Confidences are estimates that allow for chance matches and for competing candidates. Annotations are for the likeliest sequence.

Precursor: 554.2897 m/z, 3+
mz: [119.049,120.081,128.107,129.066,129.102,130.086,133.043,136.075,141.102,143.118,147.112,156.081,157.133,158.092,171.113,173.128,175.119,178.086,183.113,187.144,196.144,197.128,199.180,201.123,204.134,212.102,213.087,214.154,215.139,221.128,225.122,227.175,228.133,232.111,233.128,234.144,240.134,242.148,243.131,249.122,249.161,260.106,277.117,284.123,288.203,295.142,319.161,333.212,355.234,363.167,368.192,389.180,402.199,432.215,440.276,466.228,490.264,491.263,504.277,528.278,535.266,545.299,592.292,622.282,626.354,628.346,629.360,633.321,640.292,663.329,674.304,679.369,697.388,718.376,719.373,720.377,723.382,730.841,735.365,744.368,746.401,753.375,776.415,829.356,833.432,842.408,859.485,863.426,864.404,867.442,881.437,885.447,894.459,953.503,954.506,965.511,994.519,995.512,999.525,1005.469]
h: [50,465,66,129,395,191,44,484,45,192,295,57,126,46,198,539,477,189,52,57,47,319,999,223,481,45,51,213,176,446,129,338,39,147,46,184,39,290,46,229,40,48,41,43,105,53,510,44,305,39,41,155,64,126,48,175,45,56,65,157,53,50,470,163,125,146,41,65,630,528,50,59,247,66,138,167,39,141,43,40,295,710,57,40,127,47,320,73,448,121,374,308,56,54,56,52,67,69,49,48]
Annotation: y1-H2O = 129.102 | y1-NH3 = 130.086 | a1 = 143.118 | y1 = 147.112 | b1 = 171.113 | a2 = 214.154 | b2-NH3 = 225.122 | int. GVA = 228.133 | y2 = 234.144 | b2 = 242.148 | int. AMG = 260.106 | y3 = 333.212 | y5 = 535.266 | y6 = 592.292 | b6 = 626.354 | y7 = 663.329 | b7-H2O = 679.369 | b7 = 697.388 | y8 = 776.415 | y9 = 833.432 | b9-H2O = 867.442 | b9 = 885.447
Sequences that fit:
1) [+42.0106]-KADIGVAMGIAGSDVSK: 60%
2) K[+42.0106]ADIGVAMGIAGSDVSK: 25%
The peaks do not settle the modification site.
Protein match: Sodium/potassium-transporting ATPase subunit alpha-3 (Atp1a3, Q6PIC6) | Protein positions: 717-733

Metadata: Biological source: Mus musculus. Whole brain lysate pretreated with GDP or GTPγS; anti-Gαo or control IgG crosslinked-bead IP; short SDS-PAGE gel plug, in-gel trypsin digestion; nanoACQUITY UPLC C18, Q Exactive Plus DDA HCD. Sample details: material: whole brain lysate immunoprecipitate; treatment: anti-Gαo IP, GDP; dose: 100 µM nucleotide; extract: gel plug in-gel tryptic digest. Digest: trypsin. Which instrument? Q Exactive Plus.